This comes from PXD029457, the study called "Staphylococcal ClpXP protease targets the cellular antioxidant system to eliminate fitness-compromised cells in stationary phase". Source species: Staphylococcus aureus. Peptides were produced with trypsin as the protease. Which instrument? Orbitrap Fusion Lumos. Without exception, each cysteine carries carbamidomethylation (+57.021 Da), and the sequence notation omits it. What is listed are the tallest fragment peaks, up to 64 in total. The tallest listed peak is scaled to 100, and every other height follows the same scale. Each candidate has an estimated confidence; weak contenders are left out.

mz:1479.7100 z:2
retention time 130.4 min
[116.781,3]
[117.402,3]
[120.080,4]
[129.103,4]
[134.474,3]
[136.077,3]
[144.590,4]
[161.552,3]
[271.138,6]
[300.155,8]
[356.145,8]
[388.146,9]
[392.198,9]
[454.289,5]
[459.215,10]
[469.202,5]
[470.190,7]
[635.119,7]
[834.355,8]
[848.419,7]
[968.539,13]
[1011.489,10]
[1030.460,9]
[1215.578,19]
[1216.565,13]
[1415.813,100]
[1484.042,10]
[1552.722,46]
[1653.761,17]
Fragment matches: {"imm F": 120.080, "y1-H2O": 129.103, "imm Y": 136.077, "internal-NGV": 271.138, "internal-PEE": 356.145, "b4": 388.146, "internal-PFF": 392.198, "b5-H2O": 469.202, "b5-NH3": 470.190, "y8": 848.419, "y9": 1011.489, "y14": 1552.722, "y15": 1653.761}
Matches:
1. SENGVISNPFFLTPEESVYEAEALMGK 60%
Precursor neutral mass: 2957.405 Da